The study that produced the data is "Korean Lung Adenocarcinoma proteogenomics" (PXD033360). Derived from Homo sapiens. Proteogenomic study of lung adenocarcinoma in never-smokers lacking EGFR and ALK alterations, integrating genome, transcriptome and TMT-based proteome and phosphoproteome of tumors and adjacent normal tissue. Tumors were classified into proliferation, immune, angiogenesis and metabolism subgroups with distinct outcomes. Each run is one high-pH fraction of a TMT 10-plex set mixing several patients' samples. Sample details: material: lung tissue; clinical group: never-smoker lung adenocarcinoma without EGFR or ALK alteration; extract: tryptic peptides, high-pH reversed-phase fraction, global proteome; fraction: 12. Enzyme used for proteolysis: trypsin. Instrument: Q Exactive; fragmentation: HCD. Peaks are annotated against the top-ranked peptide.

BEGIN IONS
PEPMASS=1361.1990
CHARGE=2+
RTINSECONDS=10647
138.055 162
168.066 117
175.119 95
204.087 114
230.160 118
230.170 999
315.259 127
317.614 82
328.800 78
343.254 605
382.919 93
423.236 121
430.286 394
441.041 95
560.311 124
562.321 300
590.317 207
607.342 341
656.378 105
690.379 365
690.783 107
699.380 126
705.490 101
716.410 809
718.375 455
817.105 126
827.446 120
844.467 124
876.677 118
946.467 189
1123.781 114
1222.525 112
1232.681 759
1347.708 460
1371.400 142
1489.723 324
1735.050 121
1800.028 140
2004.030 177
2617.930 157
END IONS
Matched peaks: 175.119 = y1 +R; 423.236 = y3 +TF; 716.410 = y6 +PPV; 844.467 = y7 +Q; 1232.681 = y10 +FQL; 1347.708 = y11 +D; 2004.030 = y17; 343.254 = b1 +[+229.1629]-L; 430.286 = b2 +S; 590.317 = b3 +C[+57.0215]; 718.375 = b4 +Q; 946.467 = b6 +PM; 1489.723 = b11; 699.380 = y6-NH3; 827.446 = y7-NH3; 315.259 = a1; 562.321 = a3; 690.379 = a4; 230.170 = tag ion
Top hit: [+229.1629]-LSC[+57.0215]QPMLSLDDFQLQPPVTFR
Confidence: 99%
PTMs: a TMT 6/10/11-plex tag on the N-terminus and carbamidomethylation on C3 | Formula: C119[13C]4H194N29[15N]O35S2 | Precursor error: -1.3 ppm | Matched intensity: 72% | From protein: Nucleoplasmin-3 (NPM3, O75607) | Position in protein: 103-123 | Organism: Homo sapiens | Observed mass: 2720.383 Da